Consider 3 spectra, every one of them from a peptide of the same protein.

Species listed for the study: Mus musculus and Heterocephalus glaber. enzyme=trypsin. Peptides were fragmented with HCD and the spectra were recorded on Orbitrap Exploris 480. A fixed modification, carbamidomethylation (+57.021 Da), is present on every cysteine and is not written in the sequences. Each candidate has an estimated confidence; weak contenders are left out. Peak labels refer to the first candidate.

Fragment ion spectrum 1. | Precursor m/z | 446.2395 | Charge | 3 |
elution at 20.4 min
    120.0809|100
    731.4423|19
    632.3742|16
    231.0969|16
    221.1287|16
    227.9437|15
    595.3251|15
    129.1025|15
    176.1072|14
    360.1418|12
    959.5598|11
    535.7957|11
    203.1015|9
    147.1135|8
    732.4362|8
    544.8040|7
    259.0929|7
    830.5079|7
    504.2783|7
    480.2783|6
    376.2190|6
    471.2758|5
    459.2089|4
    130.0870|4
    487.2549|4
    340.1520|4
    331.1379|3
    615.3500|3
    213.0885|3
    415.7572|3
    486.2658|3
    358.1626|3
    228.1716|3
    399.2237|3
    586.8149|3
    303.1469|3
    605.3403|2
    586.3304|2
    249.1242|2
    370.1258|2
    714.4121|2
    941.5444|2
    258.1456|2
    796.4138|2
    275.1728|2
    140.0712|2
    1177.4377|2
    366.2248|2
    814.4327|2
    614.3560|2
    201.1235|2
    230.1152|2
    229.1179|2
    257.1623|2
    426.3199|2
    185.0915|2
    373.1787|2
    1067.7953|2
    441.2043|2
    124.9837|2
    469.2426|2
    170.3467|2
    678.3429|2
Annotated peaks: y1 = 147.11 | y2 = 275.17 | y3 = 376.22 | y4 = 504.28 | y5 = 632.37 | y6 = 731.44 | y6(2+) = 366.22 | y7 = 830.51 | y7(2+) = 415.76 | y8 = 959.56 | y8(2+) = 480.28 | y9(2+) = 544.80 | y10(2+) = 595.33 | b2 = 249.12 | y1-18 = 129.10 | y1-17 = 130.09 | y2-18 = 257.16 | y2-17 = 258.15 | y4-18 = 486.27 | y4-17 = 487.25 | y5-18 = 614.36 | y5-17 = 615.35 | y6-17 = 714.41 | y8-18 = 941.54 | y8-18(2+) = 471.28 | y9-18(2+) = 535.80 | y10-18(2+) = 586.33 | y10-17(2+) = 586.81 | a2 = 221.13 | internal-EV-28 = 201.12 | internal-TE-28 = 203.10 | internal-TE-18 = 213.09 | internal-VK = 228.17 | internal-EV = 229.12 | internal-QT = 230.12 | internal-TE = 231.10 | internal-EE = 259.09 | internal-EEV-18 = 340.15 | internal-EEV = 358.16 | internal-TEE = 360.14 | internal-TEEV = 459.21 | immonium F = 120.08
Peptide: FTEEVVKQTQK [0.90]

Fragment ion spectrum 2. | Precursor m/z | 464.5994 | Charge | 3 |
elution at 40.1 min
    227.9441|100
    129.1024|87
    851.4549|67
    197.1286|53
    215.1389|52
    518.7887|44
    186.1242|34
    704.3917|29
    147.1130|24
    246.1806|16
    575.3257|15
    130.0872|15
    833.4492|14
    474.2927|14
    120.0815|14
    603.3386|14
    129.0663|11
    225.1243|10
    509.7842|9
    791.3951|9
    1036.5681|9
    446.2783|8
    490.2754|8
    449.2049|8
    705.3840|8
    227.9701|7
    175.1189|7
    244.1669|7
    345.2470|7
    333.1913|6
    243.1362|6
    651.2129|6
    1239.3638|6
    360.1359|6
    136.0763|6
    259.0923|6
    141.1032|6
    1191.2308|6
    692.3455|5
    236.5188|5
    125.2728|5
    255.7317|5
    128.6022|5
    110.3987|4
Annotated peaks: y1 = 147.11 | y2 = 246.18 | y3 = 345.25 | y4 = 474.29 | y5 = 603.34 | y6 = 704.39 | y7 = 851.45 | y8(2+) = 490.28 | y9 = 1036.57 | y9(2+) = 518.79 | y10(2+) = 575.33 | b2 = 243.14 | y1-18 = 129.10 | y1-17 = 130.09 | y7-18 = 833.45 | y9-18(2+) = 509.78 | b2-18 = 225.12 | a2 = 215.14 | internal-GK = 186.12 | internal-EE = 259.09 | internal-GKF = 333.19 | internal-LGKF = 446.28 | immonium F = 120.08
Peptide: EILGKFTEEVVK [0.99]

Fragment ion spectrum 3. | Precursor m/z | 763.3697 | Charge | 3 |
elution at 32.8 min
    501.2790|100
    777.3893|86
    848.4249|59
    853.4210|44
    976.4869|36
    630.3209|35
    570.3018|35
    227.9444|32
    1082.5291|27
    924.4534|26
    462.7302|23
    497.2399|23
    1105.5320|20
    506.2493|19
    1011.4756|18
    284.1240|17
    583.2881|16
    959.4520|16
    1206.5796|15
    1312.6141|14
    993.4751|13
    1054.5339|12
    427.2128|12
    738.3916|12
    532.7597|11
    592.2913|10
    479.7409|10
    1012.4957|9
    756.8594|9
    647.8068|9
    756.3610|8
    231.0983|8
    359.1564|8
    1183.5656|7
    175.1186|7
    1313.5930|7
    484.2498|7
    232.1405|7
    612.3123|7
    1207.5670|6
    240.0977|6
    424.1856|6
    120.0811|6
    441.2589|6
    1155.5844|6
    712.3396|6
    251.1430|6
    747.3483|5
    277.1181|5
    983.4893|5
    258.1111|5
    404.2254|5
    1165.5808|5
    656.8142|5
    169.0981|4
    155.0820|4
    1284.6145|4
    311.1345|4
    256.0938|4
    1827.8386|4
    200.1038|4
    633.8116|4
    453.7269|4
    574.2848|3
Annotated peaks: y1 = 175.12 | y2 = 232.14 | y4 = 404.23 | y5 = 501.28 | y5(2+) = 251.14 | y6 = 630.32 | y7 = 777.39 | y8 = 848.42 | y9 = 976.49 | y10 = 1105.53 | y11 = 1206.58 | b5 = 441.26 | b6 = 570.30 | b8 = 738.39 | b9 = 853.42 | b9(2+) = 427.21 | b10 = 924.45 | b10(2+) = 462.73 | b11 = 1011.48 | b11(2+) = 506.25 | b12 = 1082.53 | b13 = 1183.57 | b13(2+) = 592.29 | b14 = 1312.61 | b14(2+) = 656.81 | b16(2+) = 756.36 | y5-17 = 484.25 | y6-18 = 612.31 | y9-17 = 959.45 | y9-18(2+) = 479.74 | b10-18(2+) = 453.73 | b11-18 = 993.48 | b11-18(2+) = 497.24 | b12-18(2+) = 532.76 | b13-18(2+) = 583.29 | b14-18(2+) = 647.81 | b16-18(2+) = 747.35 | a11 = 983.49 | a12 = 1054.53 | a13 = 1155.58 | a14 = 1284.61 | internal-PA = 169.10 | internal-QA = 200.10 | internal-TE = 231.10 | internal-EQ-18 = 240.10 | internal-EQ = 258.11 | internal-FE = 277.12 | internal-PAD = 284.12 | internal-TEQ = 359.16 | immonium F = 120.08 | b16(2+) 13C = 756.86
Peptide: GGARVEPADASATEQAFEPATGR [0.99]

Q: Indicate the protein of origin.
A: 4-trimethylaminobutyraldehyde dehydrogenase (ALDH9A1, G5AQ32, Heterocephalus glaber).

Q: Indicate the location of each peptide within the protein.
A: GGARVEPADASATEQAFEPATGR (40-62), EILGKFTEEVVK (323-334), FTEEVVKQTQK (328-338).

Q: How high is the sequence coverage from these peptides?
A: The coverage comes to 39 of 518 residues, or 8%.